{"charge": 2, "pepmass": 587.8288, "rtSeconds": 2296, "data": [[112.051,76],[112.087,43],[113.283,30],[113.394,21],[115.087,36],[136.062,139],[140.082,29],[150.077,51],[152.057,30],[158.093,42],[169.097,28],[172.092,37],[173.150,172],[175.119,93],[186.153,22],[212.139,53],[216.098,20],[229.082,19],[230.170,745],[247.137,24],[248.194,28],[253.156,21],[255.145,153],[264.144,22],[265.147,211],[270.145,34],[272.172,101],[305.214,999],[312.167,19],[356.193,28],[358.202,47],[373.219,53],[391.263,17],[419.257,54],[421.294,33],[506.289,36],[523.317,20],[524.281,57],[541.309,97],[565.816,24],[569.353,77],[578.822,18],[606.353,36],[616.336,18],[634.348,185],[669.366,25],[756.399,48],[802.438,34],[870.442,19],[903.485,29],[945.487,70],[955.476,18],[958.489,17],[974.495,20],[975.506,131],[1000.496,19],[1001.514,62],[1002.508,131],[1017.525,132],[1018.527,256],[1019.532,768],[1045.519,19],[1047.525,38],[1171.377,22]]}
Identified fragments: intact tag 305.214 | b3 634.348 | y2-NH3 255.145 | y2 272.172 | y5 541.309 | y1 175.119 | y5-NH3 524.281 | b1 419.257 | y3 373.219 | y7 756.399 | immonium R-NH3 112.087 | y1-NH3 158.093 | a3 606.353 | b2 506.289 | b5 802.438 | b6 903.485 | y3-NH3 356.193 | y6 669.366 | b3-H2O 616.336 | p-H2O++ 578.822 | a1 391.263
Peptide call: [TMTpro]-NSQPATPR
Confidence: confident, 99%
Formula: C43[13C]7H84N14[15N]2O16
Calculated monoisotopic mass: 1173.6427 Da
Share of listed intensity explained: 36%
Bonds covered: 6 of 7
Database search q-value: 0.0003
Source protein: Sterol 26-hydroxylase, mitochondrial (CYP27A1, Q02318)
Residues: 452-459
Taxon: Homo sapiens
Neutral mass: 1173.643 Da

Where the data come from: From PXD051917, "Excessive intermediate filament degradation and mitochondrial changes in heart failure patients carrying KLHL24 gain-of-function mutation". Taxon: Homo sapiens. Proteins were subjected to digestion with trypsin. Spectra were acquired by HCD fragmentation; the instrument was Orbitrap Exploris 480.